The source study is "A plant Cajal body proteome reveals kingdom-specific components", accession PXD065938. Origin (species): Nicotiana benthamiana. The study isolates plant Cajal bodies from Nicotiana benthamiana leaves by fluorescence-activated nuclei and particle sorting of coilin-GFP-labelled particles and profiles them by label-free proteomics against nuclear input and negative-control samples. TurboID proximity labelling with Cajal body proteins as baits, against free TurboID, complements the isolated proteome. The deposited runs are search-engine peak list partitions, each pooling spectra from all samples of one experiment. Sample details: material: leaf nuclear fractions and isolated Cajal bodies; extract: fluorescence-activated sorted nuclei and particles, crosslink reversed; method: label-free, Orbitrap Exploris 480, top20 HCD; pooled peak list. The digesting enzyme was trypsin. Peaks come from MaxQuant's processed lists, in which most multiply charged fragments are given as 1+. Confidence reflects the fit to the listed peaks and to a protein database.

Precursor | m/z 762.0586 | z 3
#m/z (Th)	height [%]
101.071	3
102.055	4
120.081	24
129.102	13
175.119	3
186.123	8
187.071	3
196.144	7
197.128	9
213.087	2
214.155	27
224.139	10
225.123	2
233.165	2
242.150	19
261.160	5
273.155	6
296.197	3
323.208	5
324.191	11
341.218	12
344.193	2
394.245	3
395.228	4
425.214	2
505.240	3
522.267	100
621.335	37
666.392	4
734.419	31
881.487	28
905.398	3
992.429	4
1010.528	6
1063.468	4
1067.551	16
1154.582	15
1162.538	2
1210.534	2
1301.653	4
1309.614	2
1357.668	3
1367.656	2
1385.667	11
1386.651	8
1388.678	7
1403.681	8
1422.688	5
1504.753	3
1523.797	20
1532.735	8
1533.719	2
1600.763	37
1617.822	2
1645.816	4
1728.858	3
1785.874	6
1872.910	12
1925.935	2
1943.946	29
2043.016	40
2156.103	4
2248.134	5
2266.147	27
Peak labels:
- a1, 101.07
- E immonium, 102.06
- F immonium, 120.08
- y1, 175.12
- internal GK, 186.12
- internal GE, 187.07
- internal VP, 197.13
- internal PD, 213.09
- a2, 214.16
- b2-H2O, 224.14
- b2-NH3, 225.12
- internal FL-CO, 233.17
- b2, 242.15
- internal FL, 261.16
- internal SGK, 273.16
- b3-H2O, 323.21
- b3-NH3, 324.19
- b3, 341.22
- internal ASGK, 344.19
- b4-H2O, 394.25
- b4-NH3, 395.23
- y3, 425.21
- y4-NH3, 505.24
- y4, 522.27
- y5, 621.34
- b7-H2O, 666.39
- y6, 734.42
- y7, 881.49
- y8, 1010.53
- y9, 1067.55
- y10, 1154.58
- y11, 1301.65
- b14-H2O, 1385.67
- b14-NH3, 1386.65
- y12, 1388.68
- b14, 1403.68
- b15-H2O, 1532.74
- b15-NH3, 1533.72
- y14, 1600.76
- b16-H2O, 1645.82
- y15, 1728.86
- y16, 1785.87
- y17, 1872.91
- y18-H2O, 1925.94
- y18, 1943.95
- y19, 2043.02
- y20, 2156.10
Candidate: QLVASGKPDSFSGEFLVPSYR
P(correct): 99%
Modifications: none
Precursor error: +0.2 ppm
Intensity explained: 85%
Backbone bonds with an ion: 18 of 20
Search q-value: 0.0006